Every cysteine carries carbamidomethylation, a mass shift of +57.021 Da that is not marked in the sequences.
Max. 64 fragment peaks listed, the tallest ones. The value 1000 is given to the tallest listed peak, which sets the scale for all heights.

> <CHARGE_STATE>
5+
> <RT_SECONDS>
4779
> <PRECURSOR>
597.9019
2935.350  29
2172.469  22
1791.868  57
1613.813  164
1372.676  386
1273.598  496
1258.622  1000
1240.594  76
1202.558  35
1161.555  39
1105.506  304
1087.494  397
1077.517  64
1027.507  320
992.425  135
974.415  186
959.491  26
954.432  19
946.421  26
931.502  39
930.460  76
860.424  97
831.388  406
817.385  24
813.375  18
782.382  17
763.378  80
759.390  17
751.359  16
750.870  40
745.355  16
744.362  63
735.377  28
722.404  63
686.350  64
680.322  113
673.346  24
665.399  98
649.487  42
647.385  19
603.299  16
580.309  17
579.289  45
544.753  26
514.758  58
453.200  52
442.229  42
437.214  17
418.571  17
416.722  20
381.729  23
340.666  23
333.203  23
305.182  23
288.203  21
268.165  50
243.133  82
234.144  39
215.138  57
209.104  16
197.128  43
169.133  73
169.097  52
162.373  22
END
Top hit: HAIDAHMESIPAVLEIPSKEHPYDASK
Estimated probability: 99%
Modified residues: none
Monoisotopic mass: 2984.4702 Da
Peak assignments:
169.097	internal PA
209.104	b2
215.138	internal LE-28
234.144	y2
243.133	internal LE
268.165	internal PAV
305.182	y3
340.666	y6^2
437.214	b4
442.229	internal PSKE
453.200	b8^2
579.289	internal PSKEH
680.322	y6
686.350	y12^2
750.870	y13^2
817.385	y7
946.421	y8
974.415	b9-18
992.425	b9
1077.517	a10
1087.494	b10-18
1105.506	b10
1161.555	y10
1202.558	b11
1240.594	y11-18
1258.622	y11
1273.598	b12
1372.676	b13
1613.813	y14

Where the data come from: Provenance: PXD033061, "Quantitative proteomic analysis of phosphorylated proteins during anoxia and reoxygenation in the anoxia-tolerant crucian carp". Biological source: Carassius carassius. Sample conditions: material: brain; extract: phosphopeptides (TiO2 enrichment). Proteins were digested with trypsin. Mass spectrometer used: Q Exactive.